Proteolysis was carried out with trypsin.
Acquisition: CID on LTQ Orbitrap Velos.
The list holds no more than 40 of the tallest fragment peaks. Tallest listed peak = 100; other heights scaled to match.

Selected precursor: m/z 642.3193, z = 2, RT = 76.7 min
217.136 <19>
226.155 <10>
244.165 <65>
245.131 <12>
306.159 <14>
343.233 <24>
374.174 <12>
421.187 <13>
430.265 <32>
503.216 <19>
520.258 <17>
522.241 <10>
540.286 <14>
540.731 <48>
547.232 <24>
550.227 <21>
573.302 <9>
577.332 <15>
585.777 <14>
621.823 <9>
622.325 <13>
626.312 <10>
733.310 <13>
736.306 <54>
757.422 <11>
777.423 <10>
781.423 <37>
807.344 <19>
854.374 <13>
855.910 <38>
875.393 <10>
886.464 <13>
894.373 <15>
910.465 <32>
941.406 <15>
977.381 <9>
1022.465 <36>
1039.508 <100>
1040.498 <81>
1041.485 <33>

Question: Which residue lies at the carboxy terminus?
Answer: Lysine [K].

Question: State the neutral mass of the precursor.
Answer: The expression (m/z − 1.00728) × 2 evaluates to 1282.624 Da.

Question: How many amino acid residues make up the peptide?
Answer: Residues: 11.

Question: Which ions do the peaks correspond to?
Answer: 244.165 = y2+ +PK; 343.233 = y3+ +V; 430.265 = y4+ +S; 577.332 = y5+ +F; 781.423 = y7+ +FG; 910.465 = y8+ +E; 1039.508 = y9+ +E; 520.258 = y9++; 585.777 = y10++ +M; 245.131 = b2+ +LM; 374.174 = b3+ +E; 503.216 = b4+ +E; 854.374 = b7+ +FGF; 941.406 = b8+ +S; 226.155 = y2-H2O+; 1022.465 = b9-H2O+; 217.136 = a2+

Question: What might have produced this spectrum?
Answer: LMEEFGFSVPK
Assignment confidence: 0.99

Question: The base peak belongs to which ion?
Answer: m/z 1039.508 is assigned as y9+, that is, the last 9 residues (EEFGFSVPK), charge 1+.

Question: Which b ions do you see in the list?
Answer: b2, b3, b4, b7 and b8.